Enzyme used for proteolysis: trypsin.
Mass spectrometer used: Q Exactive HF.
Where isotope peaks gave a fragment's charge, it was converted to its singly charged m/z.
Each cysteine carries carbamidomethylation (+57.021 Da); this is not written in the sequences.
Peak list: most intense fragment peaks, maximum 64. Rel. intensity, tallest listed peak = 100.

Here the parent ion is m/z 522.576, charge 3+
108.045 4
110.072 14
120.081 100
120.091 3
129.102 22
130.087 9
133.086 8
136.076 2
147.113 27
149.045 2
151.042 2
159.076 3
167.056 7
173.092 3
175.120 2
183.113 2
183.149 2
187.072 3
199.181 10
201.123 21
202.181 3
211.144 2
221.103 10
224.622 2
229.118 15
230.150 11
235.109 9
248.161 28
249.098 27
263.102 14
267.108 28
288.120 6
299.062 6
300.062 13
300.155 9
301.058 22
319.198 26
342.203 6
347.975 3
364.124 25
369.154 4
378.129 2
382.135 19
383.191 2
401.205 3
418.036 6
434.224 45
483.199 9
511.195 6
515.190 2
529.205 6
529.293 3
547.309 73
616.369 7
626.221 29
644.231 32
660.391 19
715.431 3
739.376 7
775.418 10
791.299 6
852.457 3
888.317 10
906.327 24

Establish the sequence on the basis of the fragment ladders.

At charge 3+, a precursor m/z of 522.576 gives a neutral mass of 1564.706 Da.

Reading from the C-terminal end, the y series starts at water plus a proton (19.018):
y1 147.113: +128.095 = K
y2 248.161: +101.048 = T
y3 319.198: +71.037 = A
y4 434.224: +115.026 = D
y5 547.309: +113.085 = L/I
y6 660.391: +113.082 = L/I
y7 775.418: +115.027 = D
MH+ exceeds the last y ion by 790.30, corresponding to residues left unassigned

Reading the b ions from the N-terminus, with a proton (1.007) as the start:
b2 267.108: +266.101 = a gap that could be E + H
b3 382.135: +115.027 = D
b4 529.205: +147.070 = F
b5 644.231: +115.026 = D
b6 791.299: +147.068 = F
b7 906.327: +115.028 = D

Partial sequence: [266.101 Da]DFDFDLLDATK. L = Leu or Ile.

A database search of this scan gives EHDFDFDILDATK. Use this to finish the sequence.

266.101 = EH (calculated 266.102)
The whole peptide comes to 1564.705 Da, against 1564.706 measured.

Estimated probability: 99%
Peak assignments:
110.072,immonium H
120.081,immonium F
129.102,y1-H2O
130.087,y1-NH3
147.113,y1
159.076,int DA-CO
173.092,int AT
187.072,int DA
201.123,int DI-CO
229.118,int DI
230.150,y2-H2O
235.109,int DF-CO
248.161,y2
249.098,b2-H2O
263.102,int DF
267.108,b2
288.120,int DAT
300.155,int LDA
319.198,y3
342.203,int DIL
364.124,b3-H2O
378.129,int DFD
382.135,b3
401.205,int LDAT
434.224,y4
511.195,b4-H2O
515.190,int HDFD
529.205,b4
529.293,y5-H2O
547.309,y5
626.221,b5-H2O
644.231,b5
660.391,y6
775.418,y7
791.299,b6
888.317,b7-H2O
906.327,b7